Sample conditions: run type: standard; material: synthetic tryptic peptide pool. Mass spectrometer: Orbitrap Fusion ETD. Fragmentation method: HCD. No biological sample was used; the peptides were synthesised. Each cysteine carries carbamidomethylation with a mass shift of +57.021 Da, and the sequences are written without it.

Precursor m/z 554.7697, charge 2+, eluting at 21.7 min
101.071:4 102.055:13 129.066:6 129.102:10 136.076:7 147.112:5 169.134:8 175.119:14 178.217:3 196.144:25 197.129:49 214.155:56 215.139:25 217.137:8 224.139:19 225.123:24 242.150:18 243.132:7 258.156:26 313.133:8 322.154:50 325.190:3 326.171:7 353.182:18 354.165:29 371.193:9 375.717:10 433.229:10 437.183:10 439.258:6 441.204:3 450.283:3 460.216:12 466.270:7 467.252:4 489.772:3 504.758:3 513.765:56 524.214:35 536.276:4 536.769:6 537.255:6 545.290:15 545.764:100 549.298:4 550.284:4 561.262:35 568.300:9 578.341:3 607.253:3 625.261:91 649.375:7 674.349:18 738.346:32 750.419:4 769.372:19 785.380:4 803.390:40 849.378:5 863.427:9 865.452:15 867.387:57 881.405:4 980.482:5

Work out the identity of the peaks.
101.07 → a1
102.06 → immonium E
175.12 → y1
197.13 → internal-IT-18
214.16 → a2
215.14 → internal-IT
224.14 → b2-18
225.12 → b2-17
242.15 → b2
243.13 → internal-IE
258.16 → y2-64
313.13 → y5(2+)
322.15 → y2
353.18 → b3-18
354.17 → b3-17
371.19 → b3
437.18 → y3
460.22 → y4-64
466.27 → b4-18
467.25 → b4-17
524.21 → y4
545.76 → parent-18(2+)
561.26 → y5-64
568.30 → b5-17
607.25 → y5-18
625.26 → y5
674.35 → y6-64
738.35 → y6
769.37 → b7-18
803.39 → y7-64
849.38 → y7-18
867.39 → y7
980.48 → y8

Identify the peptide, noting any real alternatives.
QIEITSDM(ox)R
Match confidence: confident

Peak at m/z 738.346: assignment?
m/z 738.346 = y6; the last 6 residues (ITSDMR), charge 1+.